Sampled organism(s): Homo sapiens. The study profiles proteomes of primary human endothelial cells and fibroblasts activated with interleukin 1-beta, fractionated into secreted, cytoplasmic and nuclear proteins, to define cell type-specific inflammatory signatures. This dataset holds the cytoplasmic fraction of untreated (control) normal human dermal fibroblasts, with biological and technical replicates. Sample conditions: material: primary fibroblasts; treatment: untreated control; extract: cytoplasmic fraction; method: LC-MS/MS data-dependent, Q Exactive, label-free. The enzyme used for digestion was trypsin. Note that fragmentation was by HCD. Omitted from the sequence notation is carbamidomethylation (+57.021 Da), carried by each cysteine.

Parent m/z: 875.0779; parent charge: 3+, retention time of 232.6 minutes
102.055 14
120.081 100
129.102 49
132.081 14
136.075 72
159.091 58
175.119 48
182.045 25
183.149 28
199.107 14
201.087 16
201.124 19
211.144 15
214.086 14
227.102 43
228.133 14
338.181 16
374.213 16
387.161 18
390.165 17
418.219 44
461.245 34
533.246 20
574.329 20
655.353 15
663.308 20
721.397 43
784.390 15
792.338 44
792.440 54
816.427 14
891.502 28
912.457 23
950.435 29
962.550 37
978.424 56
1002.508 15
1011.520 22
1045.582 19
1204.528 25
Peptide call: RDDYLEWPEYFM[Oxidation]AVAFLSAQR
Match probability: 99%
Alternatives: none close
Calculated monoisotopic mass: 2622.2213 Da | Precursor mass error: -3.6 ppm | Backbone bonds with an ion: 11 of 20 | Precursor neutral mass: 2622.212 Da | Residues the ladder does not order: R1-D3, Y4-L5, E6-W7, P8-E9, Y10-A13, A19-Q20
Explained peaks: immonium E at 102.055, immonium F at 120.081, immonium Y at 136.075, immonium W at 159.091, y1 at 175.119, internal-PE-CO at 199.107, internal-LS at 201.124, internal-PE at 227.102, y3 at 374.213, b3 at 387.161, internal-PEY at 390.165, y4 at 461.245, y5 at 574.329, b5 at 663.308, y6 at 721.397, y7 at 792.440, y8 at 891.502, a7 at 950.435, b7 at 978.424, y10-CH4SO at 1045.582, b9 at 1204.528